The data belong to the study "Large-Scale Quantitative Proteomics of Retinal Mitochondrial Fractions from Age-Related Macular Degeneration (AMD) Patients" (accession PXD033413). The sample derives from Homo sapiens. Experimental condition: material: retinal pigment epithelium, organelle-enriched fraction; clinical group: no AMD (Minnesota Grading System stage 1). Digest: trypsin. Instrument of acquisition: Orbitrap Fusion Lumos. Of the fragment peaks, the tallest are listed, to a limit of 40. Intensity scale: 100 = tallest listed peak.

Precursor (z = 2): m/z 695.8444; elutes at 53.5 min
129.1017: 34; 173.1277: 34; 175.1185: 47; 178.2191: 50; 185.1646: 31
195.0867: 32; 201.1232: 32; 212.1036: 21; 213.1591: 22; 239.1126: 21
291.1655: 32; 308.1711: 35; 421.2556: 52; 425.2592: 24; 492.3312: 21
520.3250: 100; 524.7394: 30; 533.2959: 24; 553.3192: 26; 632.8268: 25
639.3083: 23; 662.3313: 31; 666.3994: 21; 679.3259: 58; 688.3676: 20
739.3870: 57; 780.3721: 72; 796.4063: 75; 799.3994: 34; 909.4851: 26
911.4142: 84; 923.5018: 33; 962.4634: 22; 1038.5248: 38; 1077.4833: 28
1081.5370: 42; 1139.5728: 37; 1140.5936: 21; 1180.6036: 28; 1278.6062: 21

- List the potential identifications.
  ISLDYHEIEGSK, probability 99%

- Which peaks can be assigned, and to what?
  m/z 173.1277: a2
m/z 799.3994: y7
m/z 129.1017: y1-H2O
m/z 291.1655: y3
m/z 201.1232: b2
m/z 662.3313: y6
m/z 1077.4833: y9
m/z 533.2959: y5
m/z 639.3083: y11 2+
m/z 962.4634: y8

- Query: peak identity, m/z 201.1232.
  Assignment for m/z 201.1232: b2, i.e. the first 2 residues (IS), charge 1+.

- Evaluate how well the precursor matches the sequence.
  With a calculated m/z of 695.8461, the error comes to -2.4 ppm.

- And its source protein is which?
  Intermembrane lipid transfer protein VPS13C (VPS13C, Q709C8), residues 962 to 973.

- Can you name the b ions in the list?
  b2.